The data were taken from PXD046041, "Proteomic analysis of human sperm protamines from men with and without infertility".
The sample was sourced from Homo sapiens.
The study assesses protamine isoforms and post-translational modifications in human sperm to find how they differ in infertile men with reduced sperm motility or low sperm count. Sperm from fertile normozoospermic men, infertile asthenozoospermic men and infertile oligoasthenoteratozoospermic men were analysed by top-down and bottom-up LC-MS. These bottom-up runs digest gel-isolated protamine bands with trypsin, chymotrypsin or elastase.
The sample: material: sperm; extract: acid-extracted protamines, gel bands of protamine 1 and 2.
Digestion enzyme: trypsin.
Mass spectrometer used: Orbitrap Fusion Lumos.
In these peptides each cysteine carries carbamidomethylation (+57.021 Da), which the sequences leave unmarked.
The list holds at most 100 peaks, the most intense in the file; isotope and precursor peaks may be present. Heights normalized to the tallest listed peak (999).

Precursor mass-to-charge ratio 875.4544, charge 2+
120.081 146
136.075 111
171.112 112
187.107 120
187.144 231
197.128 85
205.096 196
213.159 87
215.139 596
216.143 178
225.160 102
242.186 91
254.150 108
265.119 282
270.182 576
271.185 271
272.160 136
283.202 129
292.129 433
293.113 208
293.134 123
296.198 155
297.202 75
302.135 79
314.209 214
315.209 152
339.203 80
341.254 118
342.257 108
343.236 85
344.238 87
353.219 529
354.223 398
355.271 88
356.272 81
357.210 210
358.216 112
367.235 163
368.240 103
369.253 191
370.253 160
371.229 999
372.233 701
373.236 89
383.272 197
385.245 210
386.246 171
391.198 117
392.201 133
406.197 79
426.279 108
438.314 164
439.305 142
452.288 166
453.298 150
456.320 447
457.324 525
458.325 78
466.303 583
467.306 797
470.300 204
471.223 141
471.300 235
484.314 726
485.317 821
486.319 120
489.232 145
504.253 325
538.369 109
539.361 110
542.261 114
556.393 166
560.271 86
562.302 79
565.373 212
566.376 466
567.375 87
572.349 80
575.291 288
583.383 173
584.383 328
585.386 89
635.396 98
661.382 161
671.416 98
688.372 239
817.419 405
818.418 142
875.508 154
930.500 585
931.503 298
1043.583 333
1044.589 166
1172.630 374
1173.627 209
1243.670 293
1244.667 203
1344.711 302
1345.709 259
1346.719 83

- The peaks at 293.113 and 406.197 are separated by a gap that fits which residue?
  The observed gap, 113.084, agrees with the residue mass of leucine or isoleucine (L/I), 113.084.

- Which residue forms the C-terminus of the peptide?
  It is arginine (R).

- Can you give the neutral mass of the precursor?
  1748.894 Da. Working: subtract the proton mass 1.00728 from the m/z, then multiply by 2.

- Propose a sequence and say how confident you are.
  EYLTAEILELAGNASR
Posterior probability: 99%

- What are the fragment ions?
  136.075 [imm Y], 265.119 [a2], 293.113 [b2], 302.135 [int TAE], 406.197 [b3], 489.232 [b4-H2O], 504.253 [y5], 560.271 [b5-H2O], 575.291 [y6], 688.372 [y7], 817.419 [y8], 818.418 [y8 iso1], 930.500 [y9], 931.503 [y9 iso1], 1043.583 [y10], 1044.589 [y10 iso1], 1172.630 [y11], 1173.627 [y11 iso1], 1243.670 [y12], 1244.667 [y12 iso1], 1344.711 [y13], 1345.709 [y13 iso1], 1346.719 [y13 iso2]